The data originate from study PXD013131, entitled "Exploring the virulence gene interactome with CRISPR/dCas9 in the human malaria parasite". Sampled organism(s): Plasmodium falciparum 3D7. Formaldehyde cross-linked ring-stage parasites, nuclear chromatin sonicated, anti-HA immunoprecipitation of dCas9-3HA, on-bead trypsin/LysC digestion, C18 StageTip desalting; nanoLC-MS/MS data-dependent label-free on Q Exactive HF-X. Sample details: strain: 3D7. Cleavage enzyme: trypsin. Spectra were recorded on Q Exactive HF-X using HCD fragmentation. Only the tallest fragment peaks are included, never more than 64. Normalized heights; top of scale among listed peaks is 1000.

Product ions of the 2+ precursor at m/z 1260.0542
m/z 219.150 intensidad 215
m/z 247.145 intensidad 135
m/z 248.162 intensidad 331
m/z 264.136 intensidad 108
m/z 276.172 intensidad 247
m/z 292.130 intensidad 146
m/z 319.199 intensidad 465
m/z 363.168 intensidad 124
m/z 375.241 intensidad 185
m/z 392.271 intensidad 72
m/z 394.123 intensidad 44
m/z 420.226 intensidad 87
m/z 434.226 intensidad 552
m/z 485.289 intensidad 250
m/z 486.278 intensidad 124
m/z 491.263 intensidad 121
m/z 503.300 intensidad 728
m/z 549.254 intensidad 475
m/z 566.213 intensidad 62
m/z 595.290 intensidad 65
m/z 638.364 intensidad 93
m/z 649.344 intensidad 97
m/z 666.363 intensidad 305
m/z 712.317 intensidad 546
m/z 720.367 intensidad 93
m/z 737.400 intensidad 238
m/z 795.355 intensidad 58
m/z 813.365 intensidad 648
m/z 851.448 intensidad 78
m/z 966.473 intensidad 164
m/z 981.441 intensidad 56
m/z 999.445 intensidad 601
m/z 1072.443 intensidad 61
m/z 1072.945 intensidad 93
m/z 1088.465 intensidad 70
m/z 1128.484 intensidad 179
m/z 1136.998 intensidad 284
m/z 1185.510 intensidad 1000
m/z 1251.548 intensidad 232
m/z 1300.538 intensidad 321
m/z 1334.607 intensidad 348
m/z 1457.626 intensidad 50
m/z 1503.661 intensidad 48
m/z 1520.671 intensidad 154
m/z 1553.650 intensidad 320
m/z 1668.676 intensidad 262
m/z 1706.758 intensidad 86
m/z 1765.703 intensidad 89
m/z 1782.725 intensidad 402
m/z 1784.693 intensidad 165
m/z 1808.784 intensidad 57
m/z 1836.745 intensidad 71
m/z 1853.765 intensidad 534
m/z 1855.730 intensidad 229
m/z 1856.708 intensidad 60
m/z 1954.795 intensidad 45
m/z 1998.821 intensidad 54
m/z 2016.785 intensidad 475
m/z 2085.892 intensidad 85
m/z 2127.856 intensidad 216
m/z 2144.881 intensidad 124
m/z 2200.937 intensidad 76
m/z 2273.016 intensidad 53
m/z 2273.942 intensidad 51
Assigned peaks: 248.16 y2 | 319.20 y3 | 434.23 y4 | 549.25 y5 | 712.32 y6 | 813.37 y7 | 999.45 y8 | 1128.48 y9 | 1185.51 y10 | 1300.54 y11 | 1553.65 y14 | 1668.68 y15 | 1782.73 y16 | 1853.77 y17 | 2144.88 y19 | 1072.95 y19++ | 1137.00 y20++ | 247.15 b2 | 375.24 b3 | 503.30 b4 | 666.36 b5 | 737.40 b6 | 851.45 b7 | 966.47 b8 | 1334.61 b12 | 1520.67 b14 | 1706.76 b15 | 2085.89 b18 | 2200.94 b19 | 795.36 y7-H2O | 981.44 y8-H2O | 1765.70 y16-NH3 | 1836.75 y17-NH3 | 1998.82 y18-H2O | 2127.86 y19-NH3 | 485.29 b4-H2O | 486.28 b4-NH3 | 649.34 b5-NH3 | 720.37 b6-NH3 | 1503.66 b14-NH3 | 219.15 a2 | 638.36 a5 | 1251.55 parent-NH3++ | 264.14 internal-QY-CO | 276.17 internal-FK | 292.13 internal-QY | 363.17 internal-QYA | 420.23 internal-KQY | 491.26 internal-KQYA
Ranking: {"VFKQYANDN(-nh3)GVDGEWTYDDATK": "70%"}
Precursor neutral mass: 2518.094 Da